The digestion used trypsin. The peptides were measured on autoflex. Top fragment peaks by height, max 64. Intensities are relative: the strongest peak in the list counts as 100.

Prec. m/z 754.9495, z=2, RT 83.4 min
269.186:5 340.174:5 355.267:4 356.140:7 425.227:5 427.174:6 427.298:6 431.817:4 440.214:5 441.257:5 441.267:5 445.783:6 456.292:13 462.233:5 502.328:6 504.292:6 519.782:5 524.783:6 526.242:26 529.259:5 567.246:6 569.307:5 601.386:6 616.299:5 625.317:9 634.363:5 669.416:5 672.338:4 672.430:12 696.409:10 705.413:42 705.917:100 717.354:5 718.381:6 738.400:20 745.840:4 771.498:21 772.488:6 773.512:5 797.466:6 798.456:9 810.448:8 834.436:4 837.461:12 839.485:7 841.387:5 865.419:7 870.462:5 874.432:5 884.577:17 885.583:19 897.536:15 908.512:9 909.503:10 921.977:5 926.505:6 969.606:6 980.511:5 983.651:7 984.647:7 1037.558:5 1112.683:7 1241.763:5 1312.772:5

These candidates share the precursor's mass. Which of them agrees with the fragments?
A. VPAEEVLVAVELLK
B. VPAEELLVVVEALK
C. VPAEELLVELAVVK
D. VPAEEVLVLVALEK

Choose A, VPAEEVLVAVELLK. Tally of matched b and y ions: 14 for A, 5 for B, 6 for C and 11 for D.

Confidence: near certain
Fragment assignments:
  705.413 y13^2
  526.242 b5
  771.498 y7
  738.400 b7
  884.577 y8
  837.461 b8
  672.430 y6
  696.409 y13-18^2
  908.512 b9
  625.317 b6
  984.647 y9 isotope
  983.651 y9
  1112.683 y10
  601.386 y5
  502.328 y4
  1312.772 y12
  441.267 int(EVLV)
  355.267 y3-18